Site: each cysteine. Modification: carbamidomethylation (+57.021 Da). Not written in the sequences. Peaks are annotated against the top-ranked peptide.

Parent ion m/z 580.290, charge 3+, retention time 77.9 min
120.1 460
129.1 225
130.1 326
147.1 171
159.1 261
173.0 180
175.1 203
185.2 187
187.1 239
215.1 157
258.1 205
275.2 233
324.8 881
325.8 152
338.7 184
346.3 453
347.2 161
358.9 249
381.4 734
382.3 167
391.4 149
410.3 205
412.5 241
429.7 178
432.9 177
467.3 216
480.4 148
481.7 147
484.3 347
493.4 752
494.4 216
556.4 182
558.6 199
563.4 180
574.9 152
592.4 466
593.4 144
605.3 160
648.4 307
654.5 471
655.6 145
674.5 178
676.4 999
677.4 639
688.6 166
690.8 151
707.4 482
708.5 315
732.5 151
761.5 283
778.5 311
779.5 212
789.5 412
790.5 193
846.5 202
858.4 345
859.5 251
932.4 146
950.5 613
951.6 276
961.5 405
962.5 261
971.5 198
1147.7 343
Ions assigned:
b5 676.4
y4 493.4
y9 950.5
y6 707.4
y5 592.4
imm(F) 120.1
y3 346.3
b6 789.5
b8 961.5
b10 1147.7
y7 778.5
a6 or y7-NH3 761.5
y9 isotope 951.6
b8 isotope 962.5
imm(W) 159.1
b2 187.1
y2 275.2
y4 isotope 494.4
b7 846.5
b6 isotope 790.5
b5++ 338.7
y1 147.1
b12-H2O++ 688.6
y5 isotope 593.4
Suggested sequence: ADRWFLGDADVFAQK
How sure: 0.99
Modifications: none
Chemical formula: C80H115N21O23
Monoisotopic mass: 1737.8475 Da
Explained intensity: 46%
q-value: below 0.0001
Source protein: Uncharacterized protein (TGME49_263750, S8F205)
Position in protein: 871-885
Measured neutral mass: 1737.848 Da
Residues whose order the peaks leave open: A1-D2, R3-F5

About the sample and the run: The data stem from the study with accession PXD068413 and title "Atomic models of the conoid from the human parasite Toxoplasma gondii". Derived from Toxoplasma gondii. The protease here was trypsin. The instrument in this experiment was Orbitrap Eclipse. Low-resolution MS/MS; allow 0.5 m/z on fragment masses.